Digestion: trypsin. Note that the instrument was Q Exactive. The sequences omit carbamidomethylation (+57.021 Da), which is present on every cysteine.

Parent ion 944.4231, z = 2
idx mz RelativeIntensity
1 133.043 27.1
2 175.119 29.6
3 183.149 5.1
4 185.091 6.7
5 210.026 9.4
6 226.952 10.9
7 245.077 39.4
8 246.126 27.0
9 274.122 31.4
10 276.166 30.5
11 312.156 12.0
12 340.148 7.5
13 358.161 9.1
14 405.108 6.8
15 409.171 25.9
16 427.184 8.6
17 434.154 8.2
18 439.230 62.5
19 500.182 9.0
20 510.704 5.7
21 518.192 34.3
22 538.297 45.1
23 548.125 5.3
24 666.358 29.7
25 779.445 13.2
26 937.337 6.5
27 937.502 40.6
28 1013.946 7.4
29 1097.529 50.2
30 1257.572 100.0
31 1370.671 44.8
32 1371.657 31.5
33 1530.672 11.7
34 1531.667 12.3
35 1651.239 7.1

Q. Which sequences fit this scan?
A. {"EDICLCCGTLQVYTR": "very strong, 99%"}

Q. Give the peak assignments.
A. y10 at 1257.572 | y3 at 439.230 | y9 at 1097.529 | y4 at 538.297 | y11 at 1370.671 | y8 at 937.502 | b2 at 245.077 | b4 at 518.192 | IC internal at 274.122 | y2 at 276.166 | y5 at 666.358 | y1 at 175.119 | immonium C(cam) at 133.043 | IC-CO internal at 246.126 | y6 at 779.445 | y12 M+1 at 1531.667 | y12 at 1530.672 | b3 at 358.161 | b4-H2O at 500.182 | CLC internal at 434.154 | b3-H2O at 340.148

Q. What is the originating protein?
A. DNA (cytosine-5)-methyltransferase 3-like (Dnmt3l, Q9CWR8), residues 84 to 98.